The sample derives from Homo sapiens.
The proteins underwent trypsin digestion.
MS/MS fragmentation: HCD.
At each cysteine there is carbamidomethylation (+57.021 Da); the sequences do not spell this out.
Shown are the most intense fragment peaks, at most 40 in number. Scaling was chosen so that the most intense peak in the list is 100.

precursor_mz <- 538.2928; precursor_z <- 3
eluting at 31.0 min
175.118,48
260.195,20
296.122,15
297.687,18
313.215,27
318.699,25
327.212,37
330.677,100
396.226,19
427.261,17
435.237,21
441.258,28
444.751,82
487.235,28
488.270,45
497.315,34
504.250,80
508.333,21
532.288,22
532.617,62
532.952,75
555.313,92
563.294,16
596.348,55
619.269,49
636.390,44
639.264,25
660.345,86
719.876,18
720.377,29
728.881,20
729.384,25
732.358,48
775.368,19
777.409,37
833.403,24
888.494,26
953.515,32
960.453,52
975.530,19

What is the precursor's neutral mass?
1611.857 Da, the result of (m/z minus 1.00728) times 3.

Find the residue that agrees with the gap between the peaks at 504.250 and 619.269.
Delta = 115.019; match: aspartate (D) (residue mass 115.027).

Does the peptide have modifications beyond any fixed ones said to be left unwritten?
Nope.

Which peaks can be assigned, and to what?
175.118 -> y1 +R, 504.250 -> y4 +QSN, 619.269 -> y5 +D, 732.358 -> y6 +I, 960.453 -> y8 +PM, 728.881 -> y12++, 327.212 -> b5++, 441.258 -> b7++ +PM, 555.313 -> b9++ +ID, 719.876 -> b12++ +QSN, 720.377 -> y12-NH3++, 508.333 -> b4-NH3, 636.390 -> b5-NH3, 318.699 -> b5-NH3++, 532.288 -> precursor-H2O+++, 532.617 -> precursor-NH3+++, 497.315 -> int. RIVQ, 532.952 -> precursor-NH3+++ isotope, 729.384 -> y12++ isotope

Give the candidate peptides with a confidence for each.
RRIVQPMIDQSNR [very high]

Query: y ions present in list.
y1, y4, y5, y6, y8 and y12.

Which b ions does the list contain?
b5, b7, b9 and b12.

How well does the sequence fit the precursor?
The calculated m/z equals 538.2949; accordingly, the error equals -3.8 ppm.